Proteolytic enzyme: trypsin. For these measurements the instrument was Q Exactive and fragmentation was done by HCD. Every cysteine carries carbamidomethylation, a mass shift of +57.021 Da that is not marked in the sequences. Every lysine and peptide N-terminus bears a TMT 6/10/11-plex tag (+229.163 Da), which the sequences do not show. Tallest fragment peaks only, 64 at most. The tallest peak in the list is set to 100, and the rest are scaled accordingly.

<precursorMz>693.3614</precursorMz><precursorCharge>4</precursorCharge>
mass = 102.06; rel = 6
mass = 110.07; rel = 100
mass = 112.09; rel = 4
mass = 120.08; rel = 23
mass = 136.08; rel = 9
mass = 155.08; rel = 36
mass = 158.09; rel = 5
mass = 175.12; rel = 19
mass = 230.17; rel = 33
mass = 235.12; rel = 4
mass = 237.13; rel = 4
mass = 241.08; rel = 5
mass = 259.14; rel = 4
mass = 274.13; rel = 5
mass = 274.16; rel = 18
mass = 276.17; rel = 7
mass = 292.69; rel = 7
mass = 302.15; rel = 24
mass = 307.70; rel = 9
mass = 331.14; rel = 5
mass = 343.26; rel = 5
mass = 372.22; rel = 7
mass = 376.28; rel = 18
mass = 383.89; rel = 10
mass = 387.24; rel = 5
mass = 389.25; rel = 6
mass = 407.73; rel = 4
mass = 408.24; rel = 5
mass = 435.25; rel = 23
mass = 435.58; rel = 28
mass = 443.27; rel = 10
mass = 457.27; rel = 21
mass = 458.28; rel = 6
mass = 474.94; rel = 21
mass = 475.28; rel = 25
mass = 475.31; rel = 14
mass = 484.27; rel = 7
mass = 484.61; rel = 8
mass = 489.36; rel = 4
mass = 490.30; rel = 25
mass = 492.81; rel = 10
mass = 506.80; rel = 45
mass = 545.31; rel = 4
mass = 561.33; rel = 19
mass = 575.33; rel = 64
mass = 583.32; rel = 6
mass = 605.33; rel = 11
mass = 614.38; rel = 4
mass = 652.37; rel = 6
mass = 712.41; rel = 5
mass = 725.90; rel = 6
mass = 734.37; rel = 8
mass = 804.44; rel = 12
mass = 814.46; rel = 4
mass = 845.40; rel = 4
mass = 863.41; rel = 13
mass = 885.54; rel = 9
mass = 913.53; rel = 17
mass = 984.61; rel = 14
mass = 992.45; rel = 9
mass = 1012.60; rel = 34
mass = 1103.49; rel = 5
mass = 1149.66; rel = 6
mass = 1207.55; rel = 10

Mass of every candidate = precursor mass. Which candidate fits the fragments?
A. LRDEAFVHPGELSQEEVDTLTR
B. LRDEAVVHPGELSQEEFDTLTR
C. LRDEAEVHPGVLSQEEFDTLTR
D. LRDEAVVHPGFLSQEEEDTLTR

Chosen: D (LRDEAVVHPGFLSQEEEDTLTR).

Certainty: 99%
Assignments: {"imm E": 102.06, "imm H": 110.07, "imm R-NH3": 112.09, "imm F": 120.08, "PG internal": 155.08, "y1-NH3": 158.09, "y1": 175.12, "tag ion": 230.17, "HP internal": 235.12, "VH internal": 237.13, "y2-NH3": 259.14, "y2": 276.17, "PGF internal": 302.15, "b3^2+": 307.70, "b1": 343.26, "b4^2+": 372.22, "b8^3+": 383.89, "y3": 389.25, "b5^2+": 407.73, "b10^3+": 435.25, "b10^3+ M+1": 435.58, "b6^2+": 457.27, "b11^3+": 484.27, "b11^3+ M+1": 484.61, "y4": 490.30, "b7^2+": 506.80, "b8^2+": 575.33, "y5": 605.33, "b3": 614.38, "b10^2+": 652.37, "b11^2+": 725.90, "y6": 734.37, "b5": 814.46, "y7-H2O": 845.40, "y7": 863.41, "a6": 885.54, "b6": 913.53, "a7": 984.61, "y8": 992.45, "b7": 1012.60, "y9-NH3": 1103.49, "b8": 1149.66, "y10": 1207.55}